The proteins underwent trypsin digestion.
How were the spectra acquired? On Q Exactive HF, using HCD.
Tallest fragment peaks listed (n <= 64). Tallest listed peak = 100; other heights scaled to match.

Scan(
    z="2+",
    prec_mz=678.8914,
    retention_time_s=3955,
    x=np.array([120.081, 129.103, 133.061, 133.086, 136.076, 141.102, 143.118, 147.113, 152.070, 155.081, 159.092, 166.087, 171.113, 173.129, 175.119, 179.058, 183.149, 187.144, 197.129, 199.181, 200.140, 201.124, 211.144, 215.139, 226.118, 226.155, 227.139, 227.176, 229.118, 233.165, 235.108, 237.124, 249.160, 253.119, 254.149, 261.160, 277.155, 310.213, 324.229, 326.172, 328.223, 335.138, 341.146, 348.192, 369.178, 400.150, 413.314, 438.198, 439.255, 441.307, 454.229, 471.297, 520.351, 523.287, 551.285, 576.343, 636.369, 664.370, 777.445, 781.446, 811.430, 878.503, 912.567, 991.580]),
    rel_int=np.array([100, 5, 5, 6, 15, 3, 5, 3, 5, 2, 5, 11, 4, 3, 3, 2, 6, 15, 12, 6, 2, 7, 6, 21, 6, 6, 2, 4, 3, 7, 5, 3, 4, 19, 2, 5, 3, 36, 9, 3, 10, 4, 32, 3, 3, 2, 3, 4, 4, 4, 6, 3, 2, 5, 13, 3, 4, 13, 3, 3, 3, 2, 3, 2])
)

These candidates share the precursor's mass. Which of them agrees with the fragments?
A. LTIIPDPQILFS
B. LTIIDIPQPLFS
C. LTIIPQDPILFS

C fits best. Matched b and y ions: 6 for A, 5 for B and 8 for C.

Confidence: firm, 99%
Explained peaks:
mz,ion
120.081,imm F
183.149,internal IP-28
187.144,a2
197.129,b2-18
199.181,internal II-28
211.144,internal IP
215.139,b2
226.118,internal PQ
227.176,internal II
233.165,internal LF-28
235.108,y2-18
253.119,y2
261.160,internal LF
310.213,b3-18
324.229,internal IIP
326.172,internal DPI
328.223,b3
341.146,internal PQD
348.192,y3-18
413.314,a4
438.198,internal PQDP
439.255,internal DPIL
441.307,b4
454.229,internal IPQD
471.297,internal PILF
520.351,b5-18
551.285,internal PQDPI
576.343,y5
664.370,internal PQDPIL
781.446,b7
878.503,b8
991.580,b9